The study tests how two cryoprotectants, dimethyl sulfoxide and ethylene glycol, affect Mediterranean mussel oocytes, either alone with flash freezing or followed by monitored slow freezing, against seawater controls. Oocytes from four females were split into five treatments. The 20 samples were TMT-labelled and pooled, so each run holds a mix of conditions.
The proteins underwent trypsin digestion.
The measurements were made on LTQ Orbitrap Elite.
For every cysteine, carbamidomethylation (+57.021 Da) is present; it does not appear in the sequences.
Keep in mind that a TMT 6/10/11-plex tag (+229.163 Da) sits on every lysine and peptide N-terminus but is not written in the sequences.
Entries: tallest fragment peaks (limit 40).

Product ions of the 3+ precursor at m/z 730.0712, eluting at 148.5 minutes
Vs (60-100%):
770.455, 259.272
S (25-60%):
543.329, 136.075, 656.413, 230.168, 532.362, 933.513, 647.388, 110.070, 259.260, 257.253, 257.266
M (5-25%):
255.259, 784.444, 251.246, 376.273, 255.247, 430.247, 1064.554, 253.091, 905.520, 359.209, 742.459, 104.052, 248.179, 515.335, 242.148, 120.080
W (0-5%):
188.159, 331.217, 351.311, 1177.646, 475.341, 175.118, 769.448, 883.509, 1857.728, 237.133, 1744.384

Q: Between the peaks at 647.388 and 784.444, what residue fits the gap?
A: The separation is 137.056, consistent with histidine (H) at residue mass 137.059.

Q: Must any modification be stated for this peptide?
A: No, nothing to report.

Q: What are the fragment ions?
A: 104.052 = immonium M, 110.070 = immonium H, 136.075 = immonium Y, 230.168 = intact tag, 237.133 = internal VH, 242.148 = internal LQ, 253.091 = internal HD, 331.217 = a1, 359.209 = b1, 376.273 = y1, 430.247 = b2, 475.341 = y2, 515.335 = a3, 532.362 = y3, 543.329 = b3, 647.388 = y4, 656.413 = b4, 742.459 = a5, 770.455 = b5, 784.444 = y5, 883.509 = y6, 905.520 = a6, 933.513 = b6, 1064.554 = b7, 1177.646 = b8

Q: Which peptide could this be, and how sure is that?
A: EALINYMLQVHDGVK
Confidence: high

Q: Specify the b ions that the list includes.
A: b1, b2, b3, b4, b5, b6, b7 and b8.

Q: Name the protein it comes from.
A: Carboxypeptidase E (MGAL_10B082010, A0A8B6EQP5), residues 341 to 355.